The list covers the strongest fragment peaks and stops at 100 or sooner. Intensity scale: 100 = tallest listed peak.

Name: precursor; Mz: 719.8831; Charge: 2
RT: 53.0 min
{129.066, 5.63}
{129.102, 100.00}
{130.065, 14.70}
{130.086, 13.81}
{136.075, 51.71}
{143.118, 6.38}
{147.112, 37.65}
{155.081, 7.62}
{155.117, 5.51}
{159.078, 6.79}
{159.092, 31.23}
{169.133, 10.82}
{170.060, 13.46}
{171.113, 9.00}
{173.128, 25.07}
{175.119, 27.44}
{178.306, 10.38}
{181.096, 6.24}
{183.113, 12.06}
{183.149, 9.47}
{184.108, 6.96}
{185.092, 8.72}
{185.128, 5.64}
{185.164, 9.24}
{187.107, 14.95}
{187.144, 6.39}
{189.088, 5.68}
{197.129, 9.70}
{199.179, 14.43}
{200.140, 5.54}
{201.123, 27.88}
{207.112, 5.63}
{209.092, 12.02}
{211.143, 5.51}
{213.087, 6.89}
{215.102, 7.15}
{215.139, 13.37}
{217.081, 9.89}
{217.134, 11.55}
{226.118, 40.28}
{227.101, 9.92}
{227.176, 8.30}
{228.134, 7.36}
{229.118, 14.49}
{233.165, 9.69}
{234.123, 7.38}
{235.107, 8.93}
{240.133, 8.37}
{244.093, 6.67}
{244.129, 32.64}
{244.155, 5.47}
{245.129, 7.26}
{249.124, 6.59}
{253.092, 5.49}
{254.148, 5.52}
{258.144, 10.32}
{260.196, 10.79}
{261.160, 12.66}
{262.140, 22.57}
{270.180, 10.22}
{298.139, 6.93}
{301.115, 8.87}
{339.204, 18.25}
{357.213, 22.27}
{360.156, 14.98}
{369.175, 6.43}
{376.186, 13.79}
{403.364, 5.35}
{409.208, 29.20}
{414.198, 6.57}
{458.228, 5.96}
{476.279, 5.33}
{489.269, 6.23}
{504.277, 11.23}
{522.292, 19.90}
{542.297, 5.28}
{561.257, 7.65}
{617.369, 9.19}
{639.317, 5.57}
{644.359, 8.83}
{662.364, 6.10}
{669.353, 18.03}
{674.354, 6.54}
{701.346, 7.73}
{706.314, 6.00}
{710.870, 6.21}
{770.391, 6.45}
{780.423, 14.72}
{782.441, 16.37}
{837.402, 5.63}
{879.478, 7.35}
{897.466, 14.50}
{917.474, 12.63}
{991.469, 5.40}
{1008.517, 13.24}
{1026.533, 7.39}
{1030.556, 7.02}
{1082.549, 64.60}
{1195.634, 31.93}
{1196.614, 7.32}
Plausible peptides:
1) DKLGQDLFLFN[+0.9840]K - 99%
PTMs: deamidation on N11
Elemental formula: C67H103N15O20
Precursor error: +0.9 ppm
Intensity explained: 44%
Backbone bonds with an ion: 10 of 11
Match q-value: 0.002
Fragment assignments: 129.102 = y1-H2O; 130.086 = y1-NH3; 147.112 = y1; 226.118 = b2-H2O; 227.101 = b2-NH3; 244.129 = b2; 262.140 = y2; 301.115 = internal GQD; 339.204 = b3-H2O; 357.213 = b3; 376.186 = internal DLF; 409.208 = y3; 414.198 = internal LGQD; 489.269 = internal DLFL; 504.277 = y4-H2O; 522.292 = y4; 542.297 = b5; 639.317 = b6-H2O; 662.364 = y11^2; 669.353 = y5; 710.870 = precursor-H2O^2; 782.441 = y6; 897.466 = y7; 917.474 = b8; 1030.556 = b9; 1082.549 = y9; 1195.634 = y10

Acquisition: Recorded for this sample: organism: Dichocoenia stokesii; material: coral nubbin (tissue with skeleton). enzyme=trypsin. The instrument used was Orbitrap Fusion Lumos.